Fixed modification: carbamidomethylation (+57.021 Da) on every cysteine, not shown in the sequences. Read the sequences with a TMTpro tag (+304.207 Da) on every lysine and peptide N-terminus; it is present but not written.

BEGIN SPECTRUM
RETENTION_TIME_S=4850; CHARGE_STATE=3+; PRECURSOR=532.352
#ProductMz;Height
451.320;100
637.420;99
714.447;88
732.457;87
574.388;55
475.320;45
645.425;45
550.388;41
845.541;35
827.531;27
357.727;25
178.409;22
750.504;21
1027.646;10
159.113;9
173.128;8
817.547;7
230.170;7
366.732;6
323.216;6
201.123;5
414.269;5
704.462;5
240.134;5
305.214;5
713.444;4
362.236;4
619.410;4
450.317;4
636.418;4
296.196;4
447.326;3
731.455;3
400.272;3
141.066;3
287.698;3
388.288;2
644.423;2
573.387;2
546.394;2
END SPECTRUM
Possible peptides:
- GLVASLISVK (confidence 99%)
Modifications: only the fixed ones
Formula: C61[13C]14H133N13[15N]4O19
Calculated monoisotopic mass: 1594.0315 Da
Explained intensity: 85%
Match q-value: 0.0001
From protein: Structural maintenance of chromosomes protein 2 (SMC2, O95347)
Location: 524-533
Neutral mass: 1594.034 Da
Order not shown by the fragments: none
Marked peaks: SL-28 internal at 173.128, SL internal at 201.123, intact tag at 305.214, b1 at 362.236, a2 at 447.326, y1 at 451.320, b2 at 475.320, a3 at 546.394, y2 at 550.388, b3 at 574.388, y3-18 at 619.410, y3 at 637.420, b4 at 645.425, a5 at 704.462, b5-18 at 714.447, b5 at 732.457, y4 at 750.504, a6 at 817.547, b6-18 at 827.531, b6 at 845.541, b8-18 at 1027.646

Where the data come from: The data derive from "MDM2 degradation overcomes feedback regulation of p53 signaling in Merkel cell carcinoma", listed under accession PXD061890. This sample is of Homo sapiens origin. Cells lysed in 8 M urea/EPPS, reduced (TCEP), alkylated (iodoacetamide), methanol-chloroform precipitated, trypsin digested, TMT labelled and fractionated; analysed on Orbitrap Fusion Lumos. The digest was prepared with trypsin. Fragmentation by HCD; spectra measured on Orbitrap Fusion Lumos.